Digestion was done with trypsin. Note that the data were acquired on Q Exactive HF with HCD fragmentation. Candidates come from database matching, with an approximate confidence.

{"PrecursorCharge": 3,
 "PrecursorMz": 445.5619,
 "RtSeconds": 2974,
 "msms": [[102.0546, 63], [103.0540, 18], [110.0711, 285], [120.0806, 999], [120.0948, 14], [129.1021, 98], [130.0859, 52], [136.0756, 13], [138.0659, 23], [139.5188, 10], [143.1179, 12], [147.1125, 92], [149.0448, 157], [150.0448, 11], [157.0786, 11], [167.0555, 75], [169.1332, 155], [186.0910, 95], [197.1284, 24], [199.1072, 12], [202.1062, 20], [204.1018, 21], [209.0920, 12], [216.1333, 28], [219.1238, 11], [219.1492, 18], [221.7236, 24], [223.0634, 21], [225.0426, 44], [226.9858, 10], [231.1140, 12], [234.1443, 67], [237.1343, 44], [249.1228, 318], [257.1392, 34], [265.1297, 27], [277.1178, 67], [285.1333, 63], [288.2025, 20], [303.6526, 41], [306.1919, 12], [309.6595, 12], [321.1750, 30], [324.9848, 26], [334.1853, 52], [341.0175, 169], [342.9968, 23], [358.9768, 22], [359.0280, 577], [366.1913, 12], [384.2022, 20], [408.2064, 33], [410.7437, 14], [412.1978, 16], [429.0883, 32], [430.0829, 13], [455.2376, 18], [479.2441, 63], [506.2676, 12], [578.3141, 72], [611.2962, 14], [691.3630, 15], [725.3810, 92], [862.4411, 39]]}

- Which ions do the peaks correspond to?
  102.0546: Imm-E | 110.0711: Imm-H | 120.0806: Imm-F | 129.1021: y1-H2O+ | 130.0859: y1-NH3+ | 147.1125: y1+ | 169.1332: internal-PV-CO | 197.1284: internal-PV | 216.1333: y2-H2O+ | 234.1443: y2+ | 237.1343: internal-VH | 249.1228: a2+ | 257.1392: internal-HF-CO | 277.1178: b2+ | 285.1333: internal-HF | 321.1750: y3+ | 334.1853: internal-PVH | 384.2022: internal-VHF | 408.2064: y4+ | 455.2376: internal-HFVA | 479.2441: y5+ | 578.3141: y6+ | 725.3810: y7+ | 862.4411: y8+

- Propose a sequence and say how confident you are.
  FEPVHFVASSSK, probability 0.99

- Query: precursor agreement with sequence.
  Calculated m/z 445.5628 implies an error of -2.1 ppm.